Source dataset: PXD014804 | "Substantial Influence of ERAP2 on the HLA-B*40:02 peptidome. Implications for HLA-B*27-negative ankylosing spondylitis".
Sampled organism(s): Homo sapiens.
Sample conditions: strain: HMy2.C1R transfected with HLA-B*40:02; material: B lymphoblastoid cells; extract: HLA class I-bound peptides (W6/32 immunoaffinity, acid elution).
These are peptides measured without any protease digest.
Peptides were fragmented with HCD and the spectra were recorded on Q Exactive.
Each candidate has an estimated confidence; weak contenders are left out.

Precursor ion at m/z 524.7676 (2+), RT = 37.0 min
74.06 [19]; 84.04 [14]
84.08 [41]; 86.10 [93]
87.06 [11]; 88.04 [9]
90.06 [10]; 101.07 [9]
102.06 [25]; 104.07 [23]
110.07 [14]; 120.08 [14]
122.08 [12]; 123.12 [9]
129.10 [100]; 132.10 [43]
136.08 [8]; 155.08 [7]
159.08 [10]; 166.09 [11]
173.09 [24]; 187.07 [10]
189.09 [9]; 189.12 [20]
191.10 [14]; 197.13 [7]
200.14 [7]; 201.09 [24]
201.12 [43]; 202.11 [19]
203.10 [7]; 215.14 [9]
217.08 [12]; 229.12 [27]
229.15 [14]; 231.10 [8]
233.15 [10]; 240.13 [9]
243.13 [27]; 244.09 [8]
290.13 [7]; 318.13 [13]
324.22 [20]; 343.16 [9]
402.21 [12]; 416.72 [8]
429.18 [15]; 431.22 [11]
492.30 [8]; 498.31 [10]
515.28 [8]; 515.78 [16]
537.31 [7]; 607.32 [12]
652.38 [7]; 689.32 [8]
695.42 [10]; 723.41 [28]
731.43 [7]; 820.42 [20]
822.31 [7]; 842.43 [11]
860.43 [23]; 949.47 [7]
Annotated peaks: 132.10 y1 | 607.32 y5 | 820.42 y7 | 949.47 y8 | 229.12 b2 | 343.16 b3 | 243.13 y2-18 | 201.12 a2 | 84.04 imm(E-18) | 84.08 imm(K-17) | 86.10 imm(L/I) | 87.06 imm(N) | 102.06 imm(E)
Interpretation: VENVM[+15.9949]AKEI [good, 90%]
Modified residues: oxidation on M5
Theoretical neutral mass: 1047.5270 Da
Explained intensity: 34%
Bond coverage: 5 of 8
Taxon: Homo sapiens
Residues whose order the peaks leave open: M5-E8